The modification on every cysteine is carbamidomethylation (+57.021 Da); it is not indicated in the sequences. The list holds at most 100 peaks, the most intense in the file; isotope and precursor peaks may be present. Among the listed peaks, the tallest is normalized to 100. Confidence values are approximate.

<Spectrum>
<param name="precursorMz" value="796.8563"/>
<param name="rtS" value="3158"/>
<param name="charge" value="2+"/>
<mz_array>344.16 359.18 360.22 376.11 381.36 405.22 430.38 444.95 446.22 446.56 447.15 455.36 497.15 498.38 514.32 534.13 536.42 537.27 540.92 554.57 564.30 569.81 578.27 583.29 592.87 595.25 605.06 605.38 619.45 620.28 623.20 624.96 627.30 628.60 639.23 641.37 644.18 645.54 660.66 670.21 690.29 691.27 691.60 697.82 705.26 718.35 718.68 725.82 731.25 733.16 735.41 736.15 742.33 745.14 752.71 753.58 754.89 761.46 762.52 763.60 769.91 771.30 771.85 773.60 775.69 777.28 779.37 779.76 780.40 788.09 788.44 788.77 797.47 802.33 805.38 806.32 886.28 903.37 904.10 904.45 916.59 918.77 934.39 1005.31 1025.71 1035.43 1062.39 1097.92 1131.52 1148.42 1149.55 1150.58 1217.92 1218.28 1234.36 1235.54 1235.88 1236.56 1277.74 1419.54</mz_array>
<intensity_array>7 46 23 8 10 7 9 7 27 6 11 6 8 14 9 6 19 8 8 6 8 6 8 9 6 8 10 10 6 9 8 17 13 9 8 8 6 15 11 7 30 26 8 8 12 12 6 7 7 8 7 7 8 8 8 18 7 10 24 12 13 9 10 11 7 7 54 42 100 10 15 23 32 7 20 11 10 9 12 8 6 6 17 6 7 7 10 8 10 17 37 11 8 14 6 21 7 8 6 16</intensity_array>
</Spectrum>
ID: MNAQSQQDPFSPSR
Chance of being right: 99%
Mods: none; Calculated monoisotopic mass: 1591.7049 Da; Mass error: -4.3 ppm; Cleavages seen: 5 of 13; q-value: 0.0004; Order not shown by the fragments: M1-Q4, S5-Q7, P9-F10, P12-R14
Peak labels:
m/z 359.18: y3
m/z 446.22: y4
m/z 690.29: y6
m/z 771.30: b7-NH3
m/z 788.09: parent-H2O²⁺
m/z 805.38: y7
m/z 806.32: y7 13C
m/z 886.28: b8-NH3
m/z 903.37: b8
m/z 1131.52: y10-NH3
m/z 1148.42: y10
m/z 1234.36: b11

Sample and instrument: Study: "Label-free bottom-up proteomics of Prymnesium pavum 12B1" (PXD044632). The sample comes from Prymnesium parvum. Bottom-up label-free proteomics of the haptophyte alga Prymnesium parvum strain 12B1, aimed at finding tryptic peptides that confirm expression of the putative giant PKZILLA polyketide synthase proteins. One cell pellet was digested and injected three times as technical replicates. Lyophilized cells lysed in urea/SDS buffer, sonicated, reduced (DTT), alkylated (IAA), trypsin digested; nanoLC C18 (150 mm) 183-min gradient, Orbitrap Fusion positive mode, data-dependent HCD with ion-trap MS2. Conditions of this sample: strain: 12B1; material: lyophilized cell pellet; extract: tryptic peptides (urea/SDS lysate). The digesting enzyme was trypsin. How were the spectra acquired? On Orbitrap Fusion, using CID. Expect fragment mass errors of up to 0.5 m/z.